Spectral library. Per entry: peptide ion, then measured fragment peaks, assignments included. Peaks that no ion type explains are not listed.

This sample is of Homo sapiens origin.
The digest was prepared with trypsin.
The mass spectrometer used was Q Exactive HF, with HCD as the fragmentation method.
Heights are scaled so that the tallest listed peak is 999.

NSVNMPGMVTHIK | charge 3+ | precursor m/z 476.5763
104.053 273 immonium M
110.072 463 immonium H
129.102 999 y1-H2O
130.086 185 y1-NH3
147.113 395 y1
174.087 185 a2
202.082 174 b2
260.197 90 y2
283.142 157 b3-H2O
301.151 159 b3
397.253 87 y3
441.747 276 y8²⁺
498.306 170 y4
597.374 161 y5
623.294 88 int(PGMVTH)
785.434 198 y7
882.485 463 y8
P(correct): 0.99